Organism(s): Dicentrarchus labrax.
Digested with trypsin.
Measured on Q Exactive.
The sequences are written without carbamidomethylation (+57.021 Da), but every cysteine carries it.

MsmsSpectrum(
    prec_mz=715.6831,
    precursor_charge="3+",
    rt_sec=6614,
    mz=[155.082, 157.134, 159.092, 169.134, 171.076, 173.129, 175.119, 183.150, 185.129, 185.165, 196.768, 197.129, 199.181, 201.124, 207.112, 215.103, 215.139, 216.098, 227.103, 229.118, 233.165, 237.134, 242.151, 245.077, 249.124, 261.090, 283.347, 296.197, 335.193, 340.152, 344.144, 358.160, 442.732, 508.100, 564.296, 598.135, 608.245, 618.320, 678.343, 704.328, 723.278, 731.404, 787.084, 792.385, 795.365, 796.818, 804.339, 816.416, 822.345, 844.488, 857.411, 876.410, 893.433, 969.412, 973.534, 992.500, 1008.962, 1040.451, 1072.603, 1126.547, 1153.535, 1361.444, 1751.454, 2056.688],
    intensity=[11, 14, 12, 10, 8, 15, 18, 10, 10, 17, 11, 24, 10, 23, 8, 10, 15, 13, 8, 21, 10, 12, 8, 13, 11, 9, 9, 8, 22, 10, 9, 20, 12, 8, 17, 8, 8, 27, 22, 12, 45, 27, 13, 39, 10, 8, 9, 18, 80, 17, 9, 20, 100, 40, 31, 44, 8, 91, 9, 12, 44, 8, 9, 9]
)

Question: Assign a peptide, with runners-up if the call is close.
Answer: KGCDFDVFALVTNNTQSTK
Estimated confidence: confident, 99%

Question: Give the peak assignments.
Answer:
m/z 157.134: internal AL-CO
m/z 159.092: y3-H2O++
m/z 173.129: internal VT-CO
m/z 185.129: internal AL
m/z 201.124: internal VT
m/z 215.103: internal DV
m/z 216.098: internal TN
m/z 335.193: y3+
m/z 564.296: y5+
m/z 608.245: b5+
m/z 678.343: y6+
m/z 723.278: b6+
m/z 792.385: y7+
m/z 804.339: b7-H2O+
m/z 822.345: b7+
m/z 876.410: y8-NH3+
m/z 893.433: y8+
m/z 969.412: b8+
m/z 992.500: y9+
m/z 1008.962: y18++
m/z 1040.451: b9+
m/z 1153.535: b10+

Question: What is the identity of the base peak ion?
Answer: m/z 893.433 corresponds to y8+, i.e. the last 8 residues (TNNTQSTK), charge 1+.

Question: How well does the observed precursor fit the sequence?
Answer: The error is +3.1 ppm relative to the theoretical m/z of 715.6809.

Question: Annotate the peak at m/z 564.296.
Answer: Ion y5+ is the peak at m/z 564.296: the last 5 residues (TQSTK), charge 1+.

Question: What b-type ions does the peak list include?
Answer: b5, b6, b7, b8, b9 and b10.